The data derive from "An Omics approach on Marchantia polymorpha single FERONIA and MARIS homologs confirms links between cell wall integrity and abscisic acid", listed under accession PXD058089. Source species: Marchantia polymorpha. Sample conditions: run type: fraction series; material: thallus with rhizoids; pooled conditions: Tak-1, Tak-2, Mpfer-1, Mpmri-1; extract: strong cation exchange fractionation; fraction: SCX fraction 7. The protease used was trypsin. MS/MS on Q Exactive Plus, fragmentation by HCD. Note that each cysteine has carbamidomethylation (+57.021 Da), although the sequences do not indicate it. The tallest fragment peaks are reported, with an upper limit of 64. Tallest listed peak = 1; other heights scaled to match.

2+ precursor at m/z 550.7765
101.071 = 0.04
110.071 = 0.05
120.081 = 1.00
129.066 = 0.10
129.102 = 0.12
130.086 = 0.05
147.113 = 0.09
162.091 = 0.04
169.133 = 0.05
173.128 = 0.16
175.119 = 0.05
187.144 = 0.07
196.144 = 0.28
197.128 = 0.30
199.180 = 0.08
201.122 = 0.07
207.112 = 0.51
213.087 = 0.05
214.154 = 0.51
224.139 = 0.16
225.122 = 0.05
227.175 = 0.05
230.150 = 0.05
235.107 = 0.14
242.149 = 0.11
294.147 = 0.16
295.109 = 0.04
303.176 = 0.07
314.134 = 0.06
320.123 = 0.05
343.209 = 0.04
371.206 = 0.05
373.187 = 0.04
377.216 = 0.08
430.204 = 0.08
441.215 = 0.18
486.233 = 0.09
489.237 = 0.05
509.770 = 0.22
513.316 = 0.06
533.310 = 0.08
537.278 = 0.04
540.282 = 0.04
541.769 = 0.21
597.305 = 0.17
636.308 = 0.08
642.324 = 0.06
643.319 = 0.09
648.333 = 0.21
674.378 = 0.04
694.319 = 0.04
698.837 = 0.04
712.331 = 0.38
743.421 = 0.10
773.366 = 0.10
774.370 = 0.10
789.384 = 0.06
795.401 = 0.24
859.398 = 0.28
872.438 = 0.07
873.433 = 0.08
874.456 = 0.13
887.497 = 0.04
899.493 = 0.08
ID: QIFN[Deamidated]GVFM[Oxidation]K
Probability correct: 0.99
Other contenders: -
Calculated monoisotopic mass: 1099.5372 Da; Intensity explained: 57%; Backbone bonds with an ion: 7 of 8; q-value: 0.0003; Protein: Ribosomal protein L30 ferredoxin-like fold domain-containing protein (AXG93_4492s1460, A0A176W789); Location: 113-121; Taxon: Marchantia polymorpha; Neutral mass: 1099.538 Da
Peak annotations:
101.071 = 0.04 "a1"
110.071 = 0.05 "unknown"
120.081 = 1.00 "imm(F)"
129.066 = 0.10 "unknown"
129.102 = 0.12 "y1-H2O"
130.086 = 0.05 "y1-NH3"
147.113 = 0.09 "y1"
162.091 = 0.04 "unknown"
169.133 = 0.05 "unknown"
173.128 = 0.16 "unknown"
175.119 = 0.05 "unknown"
187.144 = 0.07 "unknown"
196.144 = 0.28 "unknown"
197.128 = 0.30 "unknown"
199.180 = 0.08 "unknown"
201.122 = 0.07 "unknown"
207.112 = 0.51 "unknown"
213.087 = 0.05 "unknown"
214.154 = 0.51 "a2"
224.139 = 0.16 "b2-H2O"
225.122 = 0.05 "b2-NH3"
227.175 = 0.05 "unknown"
230.150 = 0.05 "y2-CH4SO"
235.107 = 0.14 "unknown"
242.149 = 0.11 "b2"
294.147 = 0.16 "y2"
295.109 = 0.04 "internal FM[Oxidation]"
303.176 = 0.07 "unknown"
314.134 = 0.06 "unknown"
320.123 = 0.05 "internal FN[Deamidated]G"
343.209 = 0.04 "unknown"
371.206 = 0.05 "b3-H2O"
373.187 = 0.04 "unknown"
377.216 = 0.08 "y3-CH4SO"
430.204 = 0.08 "y7 2+"
441.215 = 0.18 "y3"
486.233 = 0.09 "b4-H2O"
489.237 = 0.05 "unknown"
509.770 = 0.22 "unknown"
513.316 = 0.06 "unknown"
533.310 = 0.08 "y5-CH4SO"
537.278 = 0.04 "unknown"
540.282 = 0.04 "y4"
541.769 = 0.21 "parent-H2O 2+"
597.305 = 0.17 "y5"
636.308 = 0.08 "unknown"
642.324 = 0.06 "b6-H2O"
643.319 = 0.09 "unknown"
648.333 = 0.21 "y6-CH4SO"
674.378 = 0.04 "unknown"
694.319 = 0.04 "unknown"
698.837 = 0.04 "unknown"
712.331 = 0.38 "y6"
743.421 = 0.10 "unknown"
773.366 = 0.10 "unknown"
774.370 = 0.10 "unknown"
789.384 = 0.06 "b7-H2O"
795.401 = 0.24 "y7-CH4SO"
859.398 = 0.28 "y7"
872.438 = 0.07 "unknown"
873.433 = 0.08 "unknown"
874.456 = 0.13 "unknown"
887.497 = 0.04 "unknown"
899.493 = 0.08 "unknown"